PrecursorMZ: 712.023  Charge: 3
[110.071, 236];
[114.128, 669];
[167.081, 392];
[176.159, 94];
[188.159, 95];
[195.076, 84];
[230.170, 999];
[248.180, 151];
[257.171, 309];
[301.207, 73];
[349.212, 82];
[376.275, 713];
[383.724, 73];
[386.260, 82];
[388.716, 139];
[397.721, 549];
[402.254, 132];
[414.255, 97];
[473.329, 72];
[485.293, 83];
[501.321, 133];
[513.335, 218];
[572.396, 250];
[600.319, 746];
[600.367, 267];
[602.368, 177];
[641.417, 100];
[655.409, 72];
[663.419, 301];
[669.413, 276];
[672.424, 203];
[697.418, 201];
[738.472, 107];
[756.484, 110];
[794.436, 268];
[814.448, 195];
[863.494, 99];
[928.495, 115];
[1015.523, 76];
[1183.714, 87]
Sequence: [+229.1629]-PSADLTNSSAPS[+79.9663]PSHK[+229.1629]
Estimated probability: 0.95
PTMs: a TMT 6/10/11-plex tag on the N-terminus, phosphorylation on S12 and a TMT 6/10/11-plex tag on K16
Theoretical neutral mass: 2133.0509 Da
Cleavages seen: 10 of 15
Organism: Homo sapiens
Stretches of unproven order: P1-S2, L5-T6, S9-S12
Identified fragments: 376.275 (y1 +K[+229.1629]); 513.335 (y2 +H); 257.171 (y2++); 600.367 (y3 +S); 697.418 (y4 +P); 349.212 (y4++); 414.255 (b2 +[+229.1629]-PS); 485.293 (b3 +A); 600.319 (b4 +D); 814.448 (b6 +LT); 928.495 (b7 +N); 1015.523 (b8 +S); 383.724 (y5-H3PO4++); 863.494 (y6-H3PO4); 386.260 (a2); 110.071 (immonium H); 230.170 (tag ion)

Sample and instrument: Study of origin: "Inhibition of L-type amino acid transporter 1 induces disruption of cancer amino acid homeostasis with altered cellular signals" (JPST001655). Derived from Homo sapiens. Conditions of this sample: material: biliary tract cancer cells; strain: KKU-100; time: 30 min; extract: Fe(III)-IMAC phosphopeptide enrichment. Peptides were generated by digestion with trypsin. Tandem mass spectra were obtained on Q Exactive.